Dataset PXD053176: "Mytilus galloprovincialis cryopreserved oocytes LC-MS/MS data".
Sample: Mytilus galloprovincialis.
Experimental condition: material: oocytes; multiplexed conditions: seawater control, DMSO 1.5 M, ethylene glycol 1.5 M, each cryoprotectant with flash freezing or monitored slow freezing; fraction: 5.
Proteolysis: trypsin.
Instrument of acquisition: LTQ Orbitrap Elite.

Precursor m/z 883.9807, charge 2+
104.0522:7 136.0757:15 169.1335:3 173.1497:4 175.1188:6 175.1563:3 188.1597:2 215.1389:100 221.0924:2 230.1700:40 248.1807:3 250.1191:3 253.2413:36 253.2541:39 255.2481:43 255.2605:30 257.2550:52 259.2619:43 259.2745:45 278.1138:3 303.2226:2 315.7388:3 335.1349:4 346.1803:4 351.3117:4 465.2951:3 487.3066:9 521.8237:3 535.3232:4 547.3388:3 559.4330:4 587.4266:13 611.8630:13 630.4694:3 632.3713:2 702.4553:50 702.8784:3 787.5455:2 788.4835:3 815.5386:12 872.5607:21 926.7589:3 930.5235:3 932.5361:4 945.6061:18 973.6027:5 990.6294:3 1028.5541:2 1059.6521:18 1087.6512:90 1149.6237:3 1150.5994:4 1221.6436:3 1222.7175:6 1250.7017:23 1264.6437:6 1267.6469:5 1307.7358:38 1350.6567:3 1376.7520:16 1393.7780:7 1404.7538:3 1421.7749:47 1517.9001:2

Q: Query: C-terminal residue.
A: V, that is, valine.

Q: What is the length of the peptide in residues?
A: Length: 12 residues.

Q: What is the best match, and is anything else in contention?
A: [+229.1629]-K[+229.1629]DLGTNYGNMPV (99%)

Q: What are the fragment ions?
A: {"M immonium": 104.0522, "Y immonium": 136.0757, "y2+": 215.1389, "int YG": 221.0924, "cleaved tag": 230.1700, "int NY-CO": 250.1191, "int NY": 278.1138, "int NYG": 335.1349, "y3+": 346.1803, "b6-H2O++": 535.3232, "a1+": 559.4330, "b1+": 587.4266, "b2+": 702.4553, "b9-NH3++": 702.8784, "a3+": 787.5455, "b3+": 815.5386, "b4+": 872.5607, "a5+": 945.6061, "b5+": 973.6027, "a6+": 1059.6521, "b6+": 1087.6512, "b8+": 1307.7358, "a9+": 1393.7780, "b9-NH3+": 1404.7538, "b9+": 1421.7749}

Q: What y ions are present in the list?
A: y2 and y3.

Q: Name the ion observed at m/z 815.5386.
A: The peak at m/z 815.5386 is the ion b3+, which here means the first 3 residues (KDL), charge 1+.

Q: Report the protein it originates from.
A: NADH dehydrogenase (Ubiquinone) 1 alpha subcomplex subunit 8 (MGAL_10B040702, A0A8B6DFL9), residues 119 to 130.

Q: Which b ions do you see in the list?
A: b1, b2, b3, b4, b5, b6, b8 and b9.